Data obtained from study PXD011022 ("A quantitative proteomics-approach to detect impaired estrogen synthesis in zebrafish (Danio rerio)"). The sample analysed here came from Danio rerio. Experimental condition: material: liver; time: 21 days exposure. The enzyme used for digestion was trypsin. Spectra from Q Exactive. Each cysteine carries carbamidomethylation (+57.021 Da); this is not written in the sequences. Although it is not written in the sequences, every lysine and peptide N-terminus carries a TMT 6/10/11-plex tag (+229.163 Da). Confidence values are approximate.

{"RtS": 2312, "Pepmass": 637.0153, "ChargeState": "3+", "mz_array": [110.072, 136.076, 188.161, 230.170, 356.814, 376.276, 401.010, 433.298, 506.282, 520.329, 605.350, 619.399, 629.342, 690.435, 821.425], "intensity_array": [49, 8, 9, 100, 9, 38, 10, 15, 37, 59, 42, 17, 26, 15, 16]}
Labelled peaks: 376.276 (y1), 433.298 (y2), 520.329 (y3), 619.399 (y4), 690.435 (y5), 506.282 (b2), 605.350 (b3), 821.425 (b5), 230.170 (cleaved tag)
Possible sequences: {"FEVSENGNLAVSGK": "99%"}
Chemical formula: C78[13C]8H139N19[15N]2O27
Theoretical neutral mass: 1908.0358 Da
Precursor error: -6.2 ppm
Matched intensity: 75%
Bond coverage: 8 of 13
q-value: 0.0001
Residues the ladder does not order: F1-E2, S4-E5, N6-L9